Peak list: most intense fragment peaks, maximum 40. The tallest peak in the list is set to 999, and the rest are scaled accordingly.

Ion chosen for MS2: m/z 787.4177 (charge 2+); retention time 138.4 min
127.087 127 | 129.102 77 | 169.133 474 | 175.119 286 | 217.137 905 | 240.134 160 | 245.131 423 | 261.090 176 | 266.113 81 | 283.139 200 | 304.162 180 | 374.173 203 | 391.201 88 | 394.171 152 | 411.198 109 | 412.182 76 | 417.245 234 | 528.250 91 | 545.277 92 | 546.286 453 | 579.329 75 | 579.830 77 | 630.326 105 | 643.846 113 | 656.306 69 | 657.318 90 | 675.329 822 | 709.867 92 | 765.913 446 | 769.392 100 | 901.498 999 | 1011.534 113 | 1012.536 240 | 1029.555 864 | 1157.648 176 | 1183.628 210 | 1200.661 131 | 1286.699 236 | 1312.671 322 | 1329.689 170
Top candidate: (carb)-IMEKQLLEELER
Chance of being right: 0.85
Competing matches: IMEK(carb)QLLEELER, 0.15
The site of the modification is ambiguous.
Mods: carbamylation on the N-terminus; Elemental formula: C67H116N18O23S; Theoretical neutral mass: 1572.8181 Da; Share of listed intensity explained: 54%; Order taken from the database: I1-M2
Peak annotations, assuming the first: 129.102 a1, 175.119 y1, 261.090 int ME, 304.162 y2, 417.245 y3, 528.250 b4-NH3, 545.277 b4, 546.286 y4, 579.329 y9++, 579.830 y9++ isotope, 643.846 y10++, 656.306 b5-NH3, 657.318 y5-H2O, 675.329 y5, 769.392 b6-NH3, 901.498 y7, 1012.536 y8-NH3, 1029.555 y8, 1157.648 y9, 1286.699 y10

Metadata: Species of origin: Homo sapiens. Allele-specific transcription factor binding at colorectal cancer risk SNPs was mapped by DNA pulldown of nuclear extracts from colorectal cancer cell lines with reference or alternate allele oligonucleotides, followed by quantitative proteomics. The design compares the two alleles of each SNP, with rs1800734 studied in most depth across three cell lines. Conditions of this sample: strain: LoVo. Cleavage enzyme: trypsin. Ion dissociation was performed by HCD.